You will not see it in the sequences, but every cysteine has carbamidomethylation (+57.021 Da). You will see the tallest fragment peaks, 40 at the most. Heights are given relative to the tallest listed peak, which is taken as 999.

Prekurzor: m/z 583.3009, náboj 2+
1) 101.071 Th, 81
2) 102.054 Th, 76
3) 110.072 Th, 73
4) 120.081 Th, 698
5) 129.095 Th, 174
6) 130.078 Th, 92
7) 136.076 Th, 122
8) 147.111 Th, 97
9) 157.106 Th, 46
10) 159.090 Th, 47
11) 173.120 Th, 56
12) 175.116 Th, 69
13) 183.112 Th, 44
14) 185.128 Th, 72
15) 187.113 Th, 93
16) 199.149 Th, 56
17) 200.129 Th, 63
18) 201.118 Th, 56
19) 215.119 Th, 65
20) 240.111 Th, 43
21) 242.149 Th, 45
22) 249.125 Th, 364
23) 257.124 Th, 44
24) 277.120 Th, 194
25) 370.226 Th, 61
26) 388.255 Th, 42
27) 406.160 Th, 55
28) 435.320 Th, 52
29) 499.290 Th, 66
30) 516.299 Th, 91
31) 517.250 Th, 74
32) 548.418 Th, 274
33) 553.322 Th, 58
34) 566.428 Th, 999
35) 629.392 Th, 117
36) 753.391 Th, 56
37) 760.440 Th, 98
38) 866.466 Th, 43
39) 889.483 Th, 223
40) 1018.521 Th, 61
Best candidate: FEEMIQQIK
Reliability: near certain, 99%
Elemental formula: C52H84N12O16S; Precursor error: +2.0 ppm; Share of listed intensity explained: 42%; Backbone bonds with an ion: 6 of 8; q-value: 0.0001; Protein match: T-complex protein 1 subunit epsilon (CCT5, P48643); Measured neutral mass: 1164.587 Da; Order not fixed by the main ion series: I5-Q6, Q7-I8
Explained peaks: 101.071 imm. Q, 102.054 imm. E, 120.081 imm. F, 147.111 y1, 249.125 a2, 277.120 b2, 388.255 y3, 406.160 b3, 499.290 y4-NH3, 629.392 y5, 760.440 y6, 889.483 y7, 1018.521 y8

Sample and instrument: The sample comes from Homo sapiens. The sample: material: saliva. Digested with trypsin. Mass spectrometer used: Q Exactive.